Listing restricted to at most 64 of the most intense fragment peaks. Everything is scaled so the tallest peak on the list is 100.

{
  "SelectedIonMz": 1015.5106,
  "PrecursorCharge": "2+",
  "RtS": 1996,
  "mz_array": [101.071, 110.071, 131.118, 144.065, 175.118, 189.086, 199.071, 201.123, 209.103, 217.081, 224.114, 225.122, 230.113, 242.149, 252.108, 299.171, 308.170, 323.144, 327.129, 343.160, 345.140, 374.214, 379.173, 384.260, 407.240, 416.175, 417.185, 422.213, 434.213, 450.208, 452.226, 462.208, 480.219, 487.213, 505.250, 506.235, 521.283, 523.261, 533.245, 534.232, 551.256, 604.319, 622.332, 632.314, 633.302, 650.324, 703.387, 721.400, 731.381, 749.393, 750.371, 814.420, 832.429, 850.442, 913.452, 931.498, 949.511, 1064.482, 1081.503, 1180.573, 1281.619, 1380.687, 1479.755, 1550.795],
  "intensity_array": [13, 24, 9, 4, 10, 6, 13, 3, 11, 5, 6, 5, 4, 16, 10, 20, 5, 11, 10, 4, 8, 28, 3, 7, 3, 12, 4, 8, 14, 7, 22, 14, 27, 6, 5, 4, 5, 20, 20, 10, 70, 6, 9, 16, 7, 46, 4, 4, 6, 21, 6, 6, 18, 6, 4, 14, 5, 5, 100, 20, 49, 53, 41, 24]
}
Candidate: EVNHAVVTVPAYFNDAQR - 99%
Formula: C90H136N26O28 | Calculated monoisotopic mass: 2029.0017 Da | Mass error: +2.4 ppm | Cleavages seen: 9 of 17 | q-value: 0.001 | Neutral mass: 2029.007 Da | Stretches of unproven order: E1-N3, P10-D15, A16-Q17
Assigned peaks: 101.071: Q immonium | 110.071: H immonium | 175.118: y1 | 201.123: a2 | 209.103: internal HA | 224.114: internal NH-CO | 252.108: internal NH | 308.170: internal HAV | 323.144: internal NHA | 343.160: b3 | 374.214: y3 | 407.240: internal HAVV | 422.213: internal VNHA | 452.226: a4 | 462.208: b4-H2O | 480.219: b4 | 523.261: a5 | 533.245: b5-H2O | 534.232: b5-NH3 | 551.256: b5 | 622.332: a6 | 632.314: b6-H2O | 633.302: b6-NH3 | 650.324: b6 | 721.400: a7 | 731.381: b7-H2O | 749.393: b7 | 832.429: b8-H2O | 850.442: b8 | 931.498: b9-H2O | 949.511: b9 | 1064.482: y9-NH3 | 1081.503: y9 | 1180.573: y10 | 1281.619: y11 | 1380.687: y12 | 1479.755: y13 | 1550.795: y14

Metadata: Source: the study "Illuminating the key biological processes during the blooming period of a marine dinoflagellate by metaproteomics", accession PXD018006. Sample from Prorocentrum donghaiense. Recorded for this sample: material: cells (field phytoplankton); setting: coastal sea, dinoflagellate bloom area; extract: tryptic peptides, high-pH reversed-phase fraction. Peptides were generated by digestion with trypsin. Instrument and fragmentation method: Q Exactive HF, HCD.